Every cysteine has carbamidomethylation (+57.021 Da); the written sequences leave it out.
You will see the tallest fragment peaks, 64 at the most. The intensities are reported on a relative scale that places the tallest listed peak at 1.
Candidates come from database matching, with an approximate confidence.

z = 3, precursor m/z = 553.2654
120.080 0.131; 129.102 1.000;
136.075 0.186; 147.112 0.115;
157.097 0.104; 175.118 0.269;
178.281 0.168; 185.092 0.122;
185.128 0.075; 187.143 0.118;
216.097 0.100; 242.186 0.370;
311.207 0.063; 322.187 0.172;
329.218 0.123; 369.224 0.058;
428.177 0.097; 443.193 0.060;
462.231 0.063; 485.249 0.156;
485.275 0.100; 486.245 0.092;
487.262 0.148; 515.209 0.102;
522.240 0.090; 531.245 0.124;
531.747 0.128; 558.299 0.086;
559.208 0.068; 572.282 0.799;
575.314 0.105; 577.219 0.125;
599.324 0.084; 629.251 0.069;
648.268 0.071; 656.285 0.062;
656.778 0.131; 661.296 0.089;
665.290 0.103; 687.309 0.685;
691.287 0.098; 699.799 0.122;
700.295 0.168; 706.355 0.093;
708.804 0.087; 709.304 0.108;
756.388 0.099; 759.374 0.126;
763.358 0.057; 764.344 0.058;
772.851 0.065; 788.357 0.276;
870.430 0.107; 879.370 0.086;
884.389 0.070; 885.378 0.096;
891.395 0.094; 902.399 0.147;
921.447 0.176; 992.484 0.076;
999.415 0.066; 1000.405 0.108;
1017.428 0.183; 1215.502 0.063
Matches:
1. LKSPSQDNTDSYFR (almost certain)
PTMs: none | Molecular formula: C71H108N20O26 | Monoisotopic mass: 1656.7744 Da | Matched intensity: 59% | Backbone bonds with an ion: 11 of 13 | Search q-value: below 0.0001 | Source protein: Ras GTPase-activating protein nGAP (RASAL2, Q9UJF2) | Location: 661-674 | Organism: Homo sapiens | Neutral mass: 1656.774 Da | Order not fixed by the main ion series: P4-Q6
Annotation:
120.080 0.131 = F immonium; 129.102 1.000 = ?;
136.075 0.186 = Y immonium; 147.112 0.115 = ?;
157.097 0.104 = int(SP-CO); 175.118 0.269 = y1;
178.281 0.168 = ?; 185.092 0.122 = int(SP);
185.128 0.075 = ?; 187.143 0.118 = ?;
216.097 0.100 = int(SQ); 242.186 0.370 = b2;
311.207 0.063 = b3-H2O; 322.187 0.172 = y2;
329.218 0.123 = b3; 369.224 0.058 = ?;
428.177 0.097 = int(PSQD); 443.193 0.060 = y7-NH3^2;
462.231 0.063 = ?; 485.249 0.156 = y3;
485.275 0.100 = ?; 486.245 0.092 = b9^2;
487.262 0.148 = ?; 515.209 0.102 = ?;
522.240 0.090 = ?; 531.245 0.124 = ?;
531.747 0.128 = ?; 558.299 0.086 = ?;
559.208 0.068 = ?; 572.282 0.799 = y4;
575.314 0.105 = ?; 577.219 0.125 = ?;
599.324 0.084 = ?; 629.251 0.069 = ?;
648.268 0.071 = ?; 656.285 0.062 = y11-H2O^2;
656.778 0.131 = y11-NH3^2; 661.296 0.089 = ?;
665.290 0.103 = y11^2; 687.309 0.685 = y5;
691.287 0.098 = ?; 699.799 0.122 = y12-H2O^2;
700.295 0.168 = y12-NH3^2; 706.355 0.093 = ?;
708.804 0.087 = y12^2; 709.304 0.108 = y12^2 isotope;
756.388 0.099 = b7; 759.374 0.126 = ?;
763.358 0.057 = ?; 764.344 0.058 = y13-NH3^2;
772.851 0.065 = y13^2; 788.357 0.276 = y6;
870.430 0.107 = b8; 879.370 0.086 = ?;
884.389 0.070 = y7-H2O; 885.378 0.096 = y7-NH3;
891.395 0.094 = ?; 902.399 0.147 = y7;
921.447 0.176 = ?; 992.484 0.076 = ?;
999.415 0.066 = y8-H2O; 1000.405 0.108 = y8-NH3;
1017.428 0.183 = y8; 1215.502 0.063 = ?

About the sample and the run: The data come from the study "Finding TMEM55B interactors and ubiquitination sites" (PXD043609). Organism: Homo sapiens. The study asks how the lysosomal protein TMEM55B coordinates cellular responses to oxidative stress. GFP-tagged TMEM55B (wild type or the PPXY-motif mutant P66A) was immunoprecipitated from U2OS cells treated with or without sodium arsenite, and the interactors and ubiquitination sites of TMEM55B were identified by mass spectrometry. Experimental condition: strain: U2OS; material: cells; genotype: overexpression of TMEM55B-GFP; extract: GFP immunoprecipitation, gel bands. enzyme=trypsin. Peptides were fragmented with HCD and the spectra were recorded on Orbitrap Fusion Lumos.